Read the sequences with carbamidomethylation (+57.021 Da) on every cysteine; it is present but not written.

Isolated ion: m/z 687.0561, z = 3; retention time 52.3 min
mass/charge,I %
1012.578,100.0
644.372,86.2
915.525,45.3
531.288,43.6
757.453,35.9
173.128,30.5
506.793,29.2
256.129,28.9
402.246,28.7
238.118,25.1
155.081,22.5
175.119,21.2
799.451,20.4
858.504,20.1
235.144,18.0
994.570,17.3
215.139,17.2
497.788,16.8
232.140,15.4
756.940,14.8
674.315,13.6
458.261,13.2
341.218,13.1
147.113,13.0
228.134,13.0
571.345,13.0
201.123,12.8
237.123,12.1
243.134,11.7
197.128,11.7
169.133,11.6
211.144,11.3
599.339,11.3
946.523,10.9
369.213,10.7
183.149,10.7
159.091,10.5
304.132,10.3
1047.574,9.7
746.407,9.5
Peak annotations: y1 = 175.119, y3 = 402.246, y4 = 531.288, y5 = 644.372, y6 = 757.453, y7 = 858.504, y8 = 915.525, y9 = 1012.578, y9++ = 506.793, b2 = 201.123, b4 = 458.261, b5 = 571.345, b7 = 799.451, b8 = 946.523, b9 = 1047.574, y9-H2O = 994.570, y9-H2O++ = 497.788, a2 = 173.128, PG internal = 155.081, TI-H2O internal = 197.128, TI internal = 215.139, LN internal = 228.134, TPG-H2O internal = 238.118, EI internal = 243.134, TPG internal = 256.129, PGTI internal = 369.213
Candidate: SIKEILDFTPGTIIELNR [confident, 99%]
Molecular formula: C93H155N23O29
Calculated mass: 2058.1361 Da
Mass error: +5.0 ppm
Cleavages seen: 13 of 17
Residues whose order the peaks leave open: S1-I2, K3-E4, L6-D7, L16-N17

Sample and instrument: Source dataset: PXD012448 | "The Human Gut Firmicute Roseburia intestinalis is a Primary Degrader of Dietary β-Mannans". This sample is of Roseburia intestinalis L1-82 origin. The sample: strain: L1-82; genome: PRJNA30005; medium: YCFA with 0.5% glucose; time: mid-exponential phase. Proteins were subjected to digestion with trypsin. Acquisition: HCD on Q Exactive.